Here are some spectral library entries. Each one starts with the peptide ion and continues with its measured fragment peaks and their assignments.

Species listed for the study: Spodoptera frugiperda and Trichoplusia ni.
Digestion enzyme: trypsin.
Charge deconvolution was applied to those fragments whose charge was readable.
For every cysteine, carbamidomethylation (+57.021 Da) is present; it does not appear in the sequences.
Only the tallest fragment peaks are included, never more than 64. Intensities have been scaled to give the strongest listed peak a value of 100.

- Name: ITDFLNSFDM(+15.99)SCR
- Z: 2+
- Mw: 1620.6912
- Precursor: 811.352
- 110.072=36
- 120.081=80 imm. F
- 129.103=32
- 130.087=11
- 136.076=27
- 142.123=18
- 147.113=24
- 169.133=8
- 175.119=35 y1
- 183.113=16
- 183.149=13
- 185.165=9
- 187.144=59 a2
- 197.128=23 b2-H2O
- 199.181=13
- 200.139=20
- 201.124=23
- 211.144=18
- 213.087=9
- 214.119=10
- 215.139=42 b2
- 217.082=22
- 221.129=12
- 227.102=9
- 228.134=18
- 233.165=18
- 235.107=30
- 261.159=16
- 263.103=26
- 312.155=48 b3-H2O
- 330.166=55 b3
- 335.151=16 y2
- 348.157=11
- 351.201=16
- 364.150=49 internal TDF
- 376.189=9 internal DFL
- 399.260=15
- 422.181=14 y3
- 430.230=22
- 449.240=31 a4
- 477.237=19 b4
- 505.219=45 y4-CH4SO
- 551.327=9
- 569.217=22 y4
- 620.245=16 y5-CH4SO
- 684.242=17 y5
- 767.315=21 y6-CH4SO
- 794.487=9
- 831.310=19 y6
- 854.344=51 y7-CH4SO
- 879.416=10
- 918.343=33 y7
- 951.360=23
- 968.388=100 y8-CH4SO
- 1015.360=10 y8-NH3
- 1032.386=52 y8
- 1045.545=15
- 1053.469=12
- 1064.468=11
- 1081.475=45 y9-CH4SO
- 1145.472=22 y9
- 1228.541=19 y10-CH4SO
- 1343.571=33 y11-CH4SO
- 1444.625=9 y12-CH4SO
$$$$
How sure: high

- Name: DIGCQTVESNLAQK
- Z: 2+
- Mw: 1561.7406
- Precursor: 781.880
- 110.071=45
- 112.087=13
- 120.081=26
- 129.102=71 y1-H2O
- 130.086=39 y1-NH3
- 133.043=22 imm. C(cam)
- 136.076=56
- 147.113=51 y1
- 158.092=15
- 166.061=23
- 173.128=12
- 175.119=100
- 183.149=31
- 185.092=24
- 185.165=15
- 197.128=15
- 201.123=84 a2
- 203.103=14
- 207.124=15
- 211.144=45
- 215.139=12
- 218.059=20
- 226.118=14
- 226.154=14
- 227.102=11
- 228.134=41
- 229.117=30 b2
- 232.140=22
- 235.119=64
- 239.106=21
- 240.133=14
- 242.149=12
- 258.144=24 a3
- 263.138=15
- 275.170=19 y2
- 286.139=21 b3
- 310.212=38
- 328.197=19 y3-H2O
- 341.218=22
- 345.225=20
- 346.207=23 y3
- 362.208=22
- 438.272=100
- 456.257=17
- 505.274=15
- 523.360=13
- 551.355=46
- 593.293=12
- 611.301=13
- 642.333=20
- 660.369=24 y6
- 722.456=13
- 764.473=15
- 765.461=71
- 789.411=34 y7
- 888.476=22 y8
- 972.500=17 y9-NH3
- 989.527=30 y9
- 1052.503=33
- 1116.505=13
- 1197.645=11
- 1212.610=26
- 1276.610=31
- 1499.663=16
$$$$
How sure: high

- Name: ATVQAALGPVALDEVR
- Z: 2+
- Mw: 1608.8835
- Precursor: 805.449
- 110.072=10
- 120.081=13
- 129.066=5
- 129.102=12
- 131.118=5
- 136.076=15
- 147.113=7
- 155.081=6 b2-H2O
- 175.119=23 y1
- 183.149=6
- 189.087=5
- 197.129=6
- 200.102=5
- 201.123=8
- 211.144=4
- 214.155=5
- 215.140=4
- 217.082=24
- 225.123=5
- 226.119=5
- 228.134=11
- 229.118=5
- 242.150=30 internal ALG
- 243.132=7
- 254.150=12 b3-H2O
- 271.140=5 internal QAA
- 274.188=8 y2
- 299.172=4 internal VQA
- 312.154=6
- 325.188=5 internal GPVA
- 329.182=4 internal TVQ
- 330.166=19
- 347.193=8
- 354.167=4
- 357.178=5
- 371.192=5
- 390.210=5
- 403.230=10 y3
- 440.212=5
- 441.198=5
- 453.248=5 b5-H2O
- 458.224=16
- 524.284=5 b6-H2O
- 571.311=4
- 612.254=5
- 615.382=5
- 686.336=9
- 746.378=8
- 779.315=9
- 796.340=100
- 827.478=7
- 886.497=7
- 887.504=10
- 898.500=23 y8
- 909.424=37
- 955.522=50 y9
- 1020.459=9
- 1038.467=58
- 1068.609=23 y10
- 1139.644=19 y11
- 1151.551=38
- 1210.679=16 y12
- 1279.610=6
- 1525.737=6
$$$$
How sure: high